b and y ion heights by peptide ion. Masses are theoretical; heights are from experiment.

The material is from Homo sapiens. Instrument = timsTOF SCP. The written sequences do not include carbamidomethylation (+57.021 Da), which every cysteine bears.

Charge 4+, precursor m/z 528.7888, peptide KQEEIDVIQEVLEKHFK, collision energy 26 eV
pico 294.181 intens. 45 "y2"
pico 372.182 intens. 97 "b6^2+"
pico 386.203 intens. 49 "b3"
pico 431.240 intens. 61 "y3"
pico 450.769 intens. 83 "y7^2+"
pico 515.246 intens. 60 "b4"
pico 515.290 intens. 100 "y8^2+"
pico 579.319 intens. 79 "y9^2+"
pico 606.809 intens. 23 "b10^2+"
pico 628.330 intens. 66 "b5"
pico 635.861 intens. 63 "y10^2+"
pico 688.378 intens. 43 "y5"
pico 742.909 intens. 54 "y12^2+"
pico 743.357 intens. 61 "b6"
pico 801.462 intens. 49 "y6"
pico 842.425 intens. 27 "b7"
pico 900.530 intens. 58 "y7"
pico 1029.573 intens. 45 "y8"
pico 1157.631 intens. 54 "y9"

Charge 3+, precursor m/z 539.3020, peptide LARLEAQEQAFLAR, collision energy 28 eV
pico 246.156 intens. 31 "y2"
pico 292.182 intens. 49 "b5^2+"
pico 327.700 intens. 34 "b6^2+"
pico 341.230 intens. 40 "b3"
pico 359.240 intens. 28 "y3"
pico 391.730 intens. 33 "b7^2+"
pico 454.314 intens. 24 "b4"
pico 506.309 intens. 100 "y4"
pico 517.275 intens. 39 "y9^2+"
pico 520.280 intens. 43 "b9^2+"
pico 555.799 intens. 38 "b10^2+"
pico 577.346 intens. 93 "y5"
pico 583.356 intens. 22 "b5"
pico 654.393 intens. 61 "b6"
pico 705.404 intens. 97 "y6"
pico 716.389 intens. 30 "y12^2+"
pico 721.394 intens. 38 "b13^2+"
pico 751.907 intens. 39 "y13^2+"
pico 782.452 intens. 32 "b7"
pico 834.447 intens. 19 "y7"
pico 911.495 intens. 33 "b8"
pico 1039.553 intens. 21 "b9"
pico 1110.590 intens. 28 "b10"

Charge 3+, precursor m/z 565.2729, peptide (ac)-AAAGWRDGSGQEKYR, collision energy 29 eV
pico 256.129 intens. 98 "b3"
pico 313.151 intens. 81 "b4"
pico 338.182 intens. 100 "y2"
pico 362.193 intens. 45 "y5^2+"
pico 390.704 intens. 61 "y6^2+"
pico 434.220 intens. 9 "y7^2+"
pico 462.730 intens. 93 "y8^2+"
pico 466.277 intens. 39 "y3"
pico 595.320 intens. 59 "y4"
pico 598.294 intens. 71 "y10^2+"
pico 678.818 intens. 28 "b13^2+"
pico 691.334 intens. 76 "y11^2+"
pico 719.845 intens. 86 "y12^2+"
pico 723.378 intens. 54 "y5"
pico 755.363 intens. 92 "y13^2+"
pico 780.400 intens. 44 "y6"
pico 790.882 intens. 99 "y14^2+"
pico 827.379 intens. 11 "b8"
pico 867.432 intens. 30 "y7"
pico 924.453 intens. 20 "y8"
pico 1039.480 intens. 34 "y9"

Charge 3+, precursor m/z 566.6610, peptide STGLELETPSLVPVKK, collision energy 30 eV
pico 275.208 intens. 57 "y2"
pico 359.193 intens. 46 "b4"
pico 374.276 intens. 22 "y3"
pico 434.287 intens. 51 "y8^2+"
pico 471.329 intens. 100 "y4"
pico 484.811 intens. 31 "y9^2+"
pico 488.235 intens. 10 "b5"
pico 570.397 intens. 31 "y5"
pico 601.319 intens. 25 "b6"
pico 605.874 intens. 29 "y11^2+"
pico 670.395 intens. 29 "y12^2+"
pico 683.481 intens. 14 "y6"
pico 726.937 intens. 36 "y13^2+"
pico 730.362 intens. 17 "b7"
pico 755.448 intens. 25 "y14^2+"
pico 770.513 intens. 25 "y7"
pico 831.409 intens. 31 "b8"
pico 867.566 intens. 85 "y8"
pico 968.614 intens. 22 "y9"
pico 1210.741 intens. 20 "y11"

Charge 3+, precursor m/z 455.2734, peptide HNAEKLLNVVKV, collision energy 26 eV
pico 246.181 intens. 19 "y2"
pico 252.109 intens. 24 "b2"
pico 323.146 intens. 36 "b3"
pico 345.250 intens. 23 "y3"
pico 347.188 intens. 100 "b6^2+"
pico 403.730 intens. 16 "b7^2+"
pico 444.318 intens. 19 "y4"
pico 452.189 intens. 22 "b4"
pico 456.816 intens. 50 "y8^2+"
pico 460.751 intens. 30 "b8^2+"
pico 510.285 intens. 50 "b9^2+"
pico 556.856 intens. 34 "y10^2+"
pico 558.361 intens. 23 "y5"
pico 580.284 intens. 59 "b5"
pico 613.877 intens. 29 "y11^2+"
pico 623.867 intens. 57 "b11^2+"
pico 671.445 intens. 4 "y6"
pico 693.368 intens. 15 "b6"
pico 806.452 intens. 11 "b7"